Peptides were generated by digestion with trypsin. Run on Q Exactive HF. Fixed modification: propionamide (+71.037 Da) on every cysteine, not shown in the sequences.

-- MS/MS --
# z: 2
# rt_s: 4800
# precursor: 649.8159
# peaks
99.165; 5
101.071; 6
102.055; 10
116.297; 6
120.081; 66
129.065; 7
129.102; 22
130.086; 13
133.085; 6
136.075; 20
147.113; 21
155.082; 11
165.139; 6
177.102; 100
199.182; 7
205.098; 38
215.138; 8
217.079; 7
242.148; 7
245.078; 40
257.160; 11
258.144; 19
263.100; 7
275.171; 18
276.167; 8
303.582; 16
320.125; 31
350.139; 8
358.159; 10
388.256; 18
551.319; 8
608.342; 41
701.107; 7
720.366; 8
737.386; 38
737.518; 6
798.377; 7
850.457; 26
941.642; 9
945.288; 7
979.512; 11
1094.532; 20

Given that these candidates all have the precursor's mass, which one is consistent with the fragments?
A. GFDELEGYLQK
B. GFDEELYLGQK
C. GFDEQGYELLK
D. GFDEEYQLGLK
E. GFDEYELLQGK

Select A (GFDELEGYLQK). Counting the matched b and y ions gives 10 for A, 8 for B, 6 for C, 6 for D and 6 for E.

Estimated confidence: firm, 99%
Marked peaks: 101.071 Q immonium, 102.055 E immonium, 120.081 F immonium, 129.102 y1-H2O, 130.086 y1-NH3, 136.075 Y immonium, 147.113 y1, 177.102 a2, 205.098 b2, 242.148 int LQ, 245.078 int DE, 257.160 y2-H2O, 258.144 y2-NH3, 275.171 y2, 320.125 b3, 358.159 int DEL, 388.256 y3, 551.319 y4, 608.342 y5, 737.386 y6, 979.512 y8, 1094.532 y9